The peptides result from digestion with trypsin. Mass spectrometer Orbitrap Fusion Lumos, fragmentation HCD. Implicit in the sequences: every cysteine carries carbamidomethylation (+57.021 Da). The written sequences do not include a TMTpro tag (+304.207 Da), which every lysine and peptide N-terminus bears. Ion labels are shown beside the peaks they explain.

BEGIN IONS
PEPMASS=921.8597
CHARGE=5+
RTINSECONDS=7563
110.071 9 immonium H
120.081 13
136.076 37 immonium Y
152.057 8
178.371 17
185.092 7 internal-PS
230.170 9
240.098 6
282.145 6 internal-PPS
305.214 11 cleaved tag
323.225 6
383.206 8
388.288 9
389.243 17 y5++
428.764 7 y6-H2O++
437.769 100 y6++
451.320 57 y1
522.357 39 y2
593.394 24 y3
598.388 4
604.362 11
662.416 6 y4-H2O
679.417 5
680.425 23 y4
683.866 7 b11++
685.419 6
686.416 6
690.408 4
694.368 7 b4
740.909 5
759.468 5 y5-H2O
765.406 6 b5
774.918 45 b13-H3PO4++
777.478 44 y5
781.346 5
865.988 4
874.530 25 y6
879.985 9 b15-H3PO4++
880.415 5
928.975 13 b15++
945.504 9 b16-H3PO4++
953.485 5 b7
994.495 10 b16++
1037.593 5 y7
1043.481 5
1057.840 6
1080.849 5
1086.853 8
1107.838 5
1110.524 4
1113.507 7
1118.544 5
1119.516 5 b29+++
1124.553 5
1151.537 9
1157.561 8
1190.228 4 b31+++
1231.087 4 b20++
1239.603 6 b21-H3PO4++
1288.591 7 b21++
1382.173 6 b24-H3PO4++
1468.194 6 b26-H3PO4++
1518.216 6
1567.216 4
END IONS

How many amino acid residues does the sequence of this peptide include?
38 amino acid residues.

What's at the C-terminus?
That is lysine (K).

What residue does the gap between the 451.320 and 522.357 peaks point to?
Observed difference: 71.037. Matching residue: alanine (A). Residue mass: 71.037.

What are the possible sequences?
TSSNASTISGRLS[Phospho]PIMTEQDDLGDGDVHSLVYPPSAAK
Reliability: 95%

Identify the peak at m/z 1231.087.
At m/z 1231.087 the ion is b20++, which denotes the first 20 residues (TSSNASTISGRLSPIMTEQD), charge 2+.

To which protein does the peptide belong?
Forkhead box protein O1 (Foxo1, Q9R1E0), residues 314 to 351.